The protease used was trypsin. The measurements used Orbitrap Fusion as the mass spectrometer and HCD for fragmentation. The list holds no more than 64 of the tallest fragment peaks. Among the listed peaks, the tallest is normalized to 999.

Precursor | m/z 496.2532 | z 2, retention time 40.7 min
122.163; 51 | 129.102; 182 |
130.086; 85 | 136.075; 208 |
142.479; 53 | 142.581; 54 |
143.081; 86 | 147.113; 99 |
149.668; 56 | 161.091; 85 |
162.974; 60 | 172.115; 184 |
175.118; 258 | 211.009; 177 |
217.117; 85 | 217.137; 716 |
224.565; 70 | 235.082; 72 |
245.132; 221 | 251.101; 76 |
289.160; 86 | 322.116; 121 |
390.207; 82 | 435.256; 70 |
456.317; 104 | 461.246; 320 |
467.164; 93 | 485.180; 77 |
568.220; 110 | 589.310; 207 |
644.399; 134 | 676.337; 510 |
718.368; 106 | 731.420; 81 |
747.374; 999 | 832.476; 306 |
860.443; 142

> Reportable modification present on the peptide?
None to report.

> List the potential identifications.
- MLASQASAGR 99%

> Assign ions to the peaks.
175.118 = y(1) | 217.137 = a(2) | 245.132 = b(2) | 390.207 = y(4) | 461.246 = y(5) | 589.310 = y(6) | 676.337 = y(7) | 747.374 = y(8) | 860.443 = y(9)

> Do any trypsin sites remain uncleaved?
No missed sites.